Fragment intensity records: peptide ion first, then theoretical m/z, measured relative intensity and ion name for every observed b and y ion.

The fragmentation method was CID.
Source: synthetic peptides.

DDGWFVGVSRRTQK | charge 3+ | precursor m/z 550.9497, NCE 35
231.061 7 b2+
275.171 1 y2+
288.083 3 b3+
376.219 1 y3+
388.230 2 y6++
466.275 14 y8++
474.162 21 b4+
515.809 33 y9++
560.265 1 b10++
589.344 85 y10++
621.230 2 b5+
682.383 16 y11++
688.421 1 y5+
710.894 100 y12++
720.299 2 b6+
752.868 5 b13++
768.408 4 y13++
775.453 1 y6+
777.320 1 b7+
874.522 3 y7+
876.389 1 b8+
931.543 1 y8+
963.421 1 b9+

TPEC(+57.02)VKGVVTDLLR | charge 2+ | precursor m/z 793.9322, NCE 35
288.203 1 y2+
328.150 1 b3+
401.287 17 y3+
408.253 1 y7++
436.221 1 b8++
485.755 1 b9++
488.181 5 b4+
500.811 3 y9++
516.314 5 y4+
536.279 1 b10++
587.249 16 b5+
617.362 10 y5+
630.361 35 y11++
650.334 3 b12++
694.882 35 y12++
706.876 2 b13++
715.344 12 b6+
716.430 23 y6+
743.408 22 y13++
772.366 100 b7+
815.499 7 y7+
871.434 12 b8+
872.520 75 y8+
970.503 6 b9+
1000.615 40 y9+
1071.550 3 b10+
1099.683 13 y10+
1186.577 13 b11+
1259.714 13 y11+
1299.661 3 b12+
1388.757 3 y12+
1412.745 4 b13+

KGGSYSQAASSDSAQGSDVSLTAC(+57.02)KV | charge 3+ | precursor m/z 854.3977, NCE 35
243.145 1 b3+
246.181 4 y2+
330.177 3 b4+
346.194 5 y6++
390.188 3 b8++
406.212 17 y3+
425.706 1 b9++
439.244 2 y8++
469.222 4 b10++
477.249 30 y4+
493.241 7 b5+
496.758 1 y9++
512.738 4 b11++
540.274 1 y10++
568.784 2 y11++
570.252 6 b12++
578.297 68 y5+
580.273 4 b6+
613.768 7 b13++
632.814 31 y12++
649.286 9 b14++
668.332 9 y13++
691.381 30 y6+
708.331 6 b7+
713.316 42 b15++
778.413 64 y7+
779.368 47 b8+
785.342 14 b17++
812.878 17 y16++
842.856 38 b18++
877.481 33 y8+
892.390 60 b19++
927.431 7 y19++
935.906 20 b20++
937.437 7 b10+
991.460 1 y20++
992.448 65 b21++
992.508 65 y9+
1024.469 7 b11+
1034.976 8 y21++
1042.972 52 b22++
1078.491 27 b23++
1079.540 20 y10+
1116.508 1 y22++
1136.562 38 y11+
1139.496 6 b12+
1158.506 100 b24++
1188.535 1 y24++
1222.553 11 b25++
1226.528 3 b13+
1264.620 7 y12+
1297.566 11 b14+
1335.657 2 y13+
1422.689 2 y14+
1425.624 5 b15+
1482.646 1 b16+
1537.716 1 y15+
1624.748 1 y16+
1783.773 1 b19+
1870.805 1 b20+

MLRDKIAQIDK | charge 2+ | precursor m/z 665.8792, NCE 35
245.132 3 b2+
262.140 11 y2+
322.681 1 b5++
344.205 1 y6++
375.224 21 y3+
379.223 2 b6++
401.233 7 b3+
408.253 2 y7++
478.771 4 b8++
503.282 13 y4+
516.260 16 b4+
535.313 15 b9++
543.817 2 y9++
574.320 17 y5+
592.826 100 b10++
600.359 2 y10++
644.355 11 b5+
687.404 5 y6+
757.439 17 b6+
815.499 11 y7+
828.476 17 b7+
930.525 6 y8+
956.535 22 b8+
1069.619 21 b9+
1086.627 1 y9+
1184.646 14 b10+
1199.711 1 y10+

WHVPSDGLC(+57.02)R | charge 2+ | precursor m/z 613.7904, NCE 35
175.119 1 y1+
304.153 1 b5++
324.146 45 b2+
335.150 1 y2+
354.161 1 y6++
390.177 1 b7++
423.214 67 b3+
446.719 1 b8++
448.234 1 y3+
452.221 1 y8++
505.255 10 y4+
520.267 1 b4+
520.751 9 y9++
607.299 2 b5+
620.282 1 y5+
707.314 1 y6+
722.326 5 b6+
779.347 1 b7+
804.367 100 y7+
892.431 1 b8+
903.435 38 y8+
1040.494 1 y9+
1052.462 1 b9+